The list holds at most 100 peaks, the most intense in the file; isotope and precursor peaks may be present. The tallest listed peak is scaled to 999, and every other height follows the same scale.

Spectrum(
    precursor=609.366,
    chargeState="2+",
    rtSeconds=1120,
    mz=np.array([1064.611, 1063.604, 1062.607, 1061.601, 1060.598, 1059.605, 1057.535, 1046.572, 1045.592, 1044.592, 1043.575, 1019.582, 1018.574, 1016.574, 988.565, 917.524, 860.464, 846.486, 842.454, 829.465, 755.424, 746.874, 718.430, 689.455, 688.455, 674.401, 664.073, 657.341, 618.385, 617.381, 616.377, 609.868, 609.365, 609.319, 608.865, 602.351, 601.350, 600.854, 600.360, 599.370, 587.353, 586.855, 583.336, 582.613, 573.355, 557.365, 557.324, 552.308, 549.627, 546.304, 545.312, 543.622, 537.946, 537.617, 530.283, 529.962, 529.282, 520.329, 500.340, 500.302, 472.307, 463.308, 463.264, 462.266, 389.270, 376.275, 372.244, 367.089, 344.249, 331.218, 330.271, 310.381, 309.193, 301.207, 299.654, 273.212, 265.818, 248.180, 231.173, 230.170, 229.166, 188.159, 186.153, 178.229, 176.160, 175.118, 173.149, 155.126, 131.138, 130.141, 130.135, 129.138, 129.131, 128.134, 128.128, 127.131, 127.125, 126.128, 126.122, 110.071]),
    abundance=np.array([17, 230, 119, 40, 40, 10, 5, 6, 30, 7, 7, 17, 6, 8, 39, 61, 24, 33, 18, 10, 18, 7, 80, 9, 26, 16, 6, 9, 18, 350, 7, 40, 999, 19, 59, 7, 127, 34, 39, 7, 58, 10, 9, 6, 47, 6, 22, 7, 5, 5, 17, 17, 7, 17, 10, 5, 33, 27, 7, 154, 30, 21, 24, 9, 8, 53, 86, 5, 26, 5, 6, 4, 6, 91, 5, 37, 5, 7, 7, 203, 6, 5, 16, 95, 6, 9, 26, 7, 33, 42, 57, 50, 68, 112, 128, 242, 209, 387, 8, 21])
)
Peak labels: 376.275 is y(1), 463.308 is y(2), 520.329 is y(3), 617.381 is y(4), 309.193 is y(4)^2, 718.430 is y(5), 846.486 is y(6), 917.524 is y(7), 301.207 is b(1), 372.244 is b(2), 500.302 is b(3), 601.350 is b(4), 755.424 is b(6), 842.454 is b(7), 599.370 is y(4)-H2O, 829.465 is y(6)-NH3, 583.336 is b(4)-H2O, 273.212 is a(1), 344.249 is a(2), 472.307 is a(3), 573.355 is a(4), 600.360 is p-H2O^2, 600.854 is p-NH3^2, 609.365 is p^2, 230.170 is tag ion, 126.122 is tag reporter, 126.128 is tag reporter, 127.125 is tag reporter, 127.131 is tag reporter, 128.128 is tag reporter, 128.134 is tag reporter, 129.131 is tag reporter, 129.138 is tag reporter, 130.135 is tag reporter, 130.141 is tag reporter, 131.138 is tag reporter, 231.173 is tag ion 13C, 602.351 is b(4) 13C, 609.868 is p^2 13C, 618.385 is y(4) 13C
Leading candidate: [TMT6plex]-AAQTPGSK[TMT6plex]
Probability correct: 99%
Next best: none found
Mods: a TMT 6/10/11-plex tag on the N-terminus and a TMT 6/10/11-plex tag on K8 | Bond coverage: 7 of 7 | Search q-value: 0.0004 | Precursor neutral mass: 1216.717 Da | Residues the ladder does not order: none

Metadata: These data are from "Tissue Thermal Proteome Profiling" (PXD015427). Sample organism: Rattus norvegicus. The peptides come from proteins digested with trypsin. The fragmentation method was HCD, and the measurements were made on Q Exactive.